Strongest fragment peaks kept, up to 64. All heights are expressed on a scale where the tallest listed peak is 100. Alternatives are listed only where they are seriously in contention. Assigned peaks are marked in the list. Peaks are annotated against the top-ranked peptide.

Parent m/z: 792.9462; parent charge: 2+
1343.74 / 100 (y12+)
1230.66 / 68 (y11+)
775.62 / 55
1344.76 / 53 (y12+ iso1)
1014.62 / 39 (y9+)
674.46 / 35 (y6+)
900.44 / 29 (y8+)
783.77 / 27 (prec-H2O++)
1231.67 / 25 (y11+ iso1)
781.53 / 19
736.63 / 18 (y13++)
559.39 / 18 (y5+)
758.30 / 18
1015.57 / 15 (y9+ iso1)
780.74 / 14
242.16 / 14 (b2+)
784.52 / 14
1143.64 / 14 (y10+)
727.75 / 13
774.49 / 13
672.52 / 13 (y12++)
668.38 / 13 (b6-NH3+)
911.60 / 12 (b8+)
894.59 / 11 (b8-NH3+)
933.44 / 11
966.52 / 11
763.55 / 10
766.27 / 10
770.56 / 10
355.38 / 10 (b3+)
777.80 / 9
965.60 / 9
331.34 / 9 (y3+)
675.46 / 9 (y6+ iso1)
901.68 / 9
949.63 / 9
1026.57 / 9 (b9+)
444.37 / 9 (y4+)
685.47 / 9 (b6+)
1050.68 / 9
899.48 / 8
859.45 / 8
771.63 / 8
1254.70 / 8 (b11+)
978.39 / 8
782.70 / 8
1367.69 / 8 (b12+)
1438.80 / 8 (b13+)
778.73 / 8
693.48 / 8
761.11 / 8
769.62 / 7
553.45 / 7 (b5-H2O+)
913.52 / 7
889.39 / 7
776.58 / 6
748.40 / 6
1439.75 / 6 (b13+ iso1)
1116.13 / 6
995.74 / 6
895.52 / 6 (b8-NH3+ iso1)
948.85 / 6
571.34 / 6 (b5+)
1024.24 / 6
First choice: IQLSENLIDDILAK
Certainty: 0.99
Elemental formula: C70H121N17O24; Intensity explained: 62%; Bond coverage: 12 of 13; Observed mass: 1583.878 Da

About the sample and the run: The sample is from Magallana gigas. Conditions of this sample: material: gill mitochondria; extract: phosphoprotein-enriched mitochondrial proteins. Digestion of the proteins employed trypsin. Fragments were measured at unit resolution, so match them within 0.5 m/z.